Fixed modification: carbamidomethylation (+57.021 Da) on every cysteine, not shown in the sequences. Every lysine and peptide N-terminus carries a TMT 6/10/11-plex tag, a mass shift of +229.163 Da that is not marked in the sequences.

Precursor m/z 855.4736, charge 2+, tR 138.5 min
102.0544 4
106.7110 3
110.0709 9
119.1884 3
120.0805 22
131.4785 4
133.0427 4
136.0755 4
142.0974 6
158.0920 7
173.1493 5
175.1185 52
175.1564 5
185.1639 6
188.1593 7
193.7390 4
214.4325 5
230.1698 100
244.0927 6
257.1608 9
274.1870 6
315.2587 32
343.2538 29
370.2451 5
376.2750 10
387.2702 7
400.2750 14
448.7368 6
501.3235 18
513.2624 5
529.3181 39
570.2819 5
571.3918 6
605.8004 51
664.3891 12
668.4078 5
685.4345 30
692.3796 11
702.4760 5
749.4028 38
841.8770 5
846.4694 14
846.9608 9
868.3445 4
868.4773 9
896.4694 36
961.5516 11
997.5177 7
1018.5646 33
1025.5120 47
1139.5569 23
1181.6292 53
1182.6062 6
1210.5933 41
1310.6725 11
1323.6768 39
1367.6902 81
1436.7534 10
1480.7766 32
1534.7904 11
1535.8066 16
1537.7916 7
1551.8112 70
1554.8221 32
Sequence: LGEYGFQ(+0.98)NALLVR
Estimated confidence: moderate
Other contenders: LGEYGFQ(+0.98)NALIVR - very weak
Peak labels for the leading candidate: 175.1185 [y1] | 274.1870 [y2] | 387.2702 [y3] | 571.3918 [y5] | 685.4345 [y6] | 961.5516 [y8] | 1018.5646 [y9] | 1181.6292 [y10] | 1310.6725 [y11] | 1367.6902 [y12] | 343.2538 [b1] | 400.2750 [b2] | 529.3181 [b3] | 692.3796 [b4] | 749.4028 [b5] | 896.4694 [b6] | 1025.5120 [b7] | 1139.5569 [b8] | 1210.5933 [b9] | 1323.6768 [b10] | 1436.7534 [b11] | 158.0920 [y1-NH3] | 257.1608 [y2-NH3] | 370.2451 [y3-NH3] | 668.4078 [y6-NH3] | 315.2587 [a1] | 501.3235 [a3] | 664.3891 [a4] | 868.4773 [a6] | 997.5177 [a7] | 846.4694 [prec-H2O^2+] | 846.9608 [prec-NH3^2+] | 244.0927 [int. Q(+0.98)N] | 102.0544 [imm. E] | 120.0805 [imm. F] | 136.0755 [imm. Y] | 230.1698 [tag ion]

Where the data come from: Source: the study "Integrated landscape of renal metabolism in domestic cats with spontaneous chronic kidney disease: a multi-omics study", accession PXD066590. The sample under study is from Felis catus. Proteolysis: trypsin. The instrument was Orbitrap Fusion Lumos.